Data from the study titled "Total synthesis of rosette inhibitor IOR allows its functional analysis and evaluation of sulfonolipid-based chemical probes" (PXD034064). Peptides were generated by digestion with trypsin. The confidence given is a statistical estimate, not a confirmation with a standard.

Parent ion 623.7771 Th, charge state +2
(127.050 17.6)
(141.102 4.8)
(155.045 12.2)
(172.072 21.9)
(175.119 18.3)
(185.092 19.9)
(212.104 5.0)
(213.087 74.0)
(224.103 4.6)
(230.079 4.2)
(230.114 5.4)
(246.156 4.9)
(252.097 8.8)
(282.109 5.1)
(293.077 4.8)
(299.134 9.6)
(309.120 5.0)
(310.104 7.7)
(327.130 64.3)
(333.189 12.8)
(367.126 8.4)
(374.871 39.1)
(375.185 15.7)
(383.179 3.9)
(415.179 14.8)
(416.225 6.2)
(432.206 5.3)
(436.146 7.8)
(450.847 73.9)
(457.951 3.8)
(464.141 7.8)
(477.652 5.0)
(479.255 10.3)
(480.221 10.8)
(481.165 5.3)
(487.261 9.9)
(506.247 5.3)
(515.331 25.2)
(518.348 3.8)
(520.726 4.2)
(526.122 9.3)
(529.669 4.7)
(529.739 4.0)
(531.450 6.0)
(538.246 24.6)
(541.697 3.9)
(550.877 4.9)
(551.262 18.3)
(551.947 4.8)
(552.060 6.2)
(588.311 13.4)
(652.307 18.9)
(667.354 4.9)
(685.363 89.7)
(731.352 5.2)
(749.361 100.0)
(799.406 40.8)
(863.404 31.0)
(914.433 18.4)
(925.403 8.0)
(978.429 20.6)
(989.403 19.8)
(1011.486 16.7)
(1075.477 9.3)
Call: GNPDNPTAM[Oxidation]SAR
Confidence in the match: 0.99
Mods: oxidation on M9
Elemental formula: C48H79N17O20S
Monoisotopic mass: 1245.5408 Da
Mass error: -0.9 ppm
Species: Salpingoeca rosetta
Order taken from the database: G1-N2
Assignments: 749.361 y7, 685.363 y7-CH4SO, 327.130 internal NPD, 799.406 y8-CH4SO, 863.404 y8, 538.246 y10++, 172.072 b2, 978.429 y9, 652.307 y6, 914.433 y9-CH4SO, 175.119 y1, 551.262 y5, 1011.486 y10-CH4SO, 375.185 y7++, 588.311 y6-CH4SO, 333.189 y3, 155.045 b2-NH3, 480.221 y4, 487.261 y5-CH4SO, 1075.477 y10, 252.097 b3-NH3, 367.126 b4-NH3, 416.225 y4-CH4SO, 506.247 y10-CH4SO++, 481.165 b5-NH3, 432.206 y8++, 731.352 y7-H2O, 246.156 y2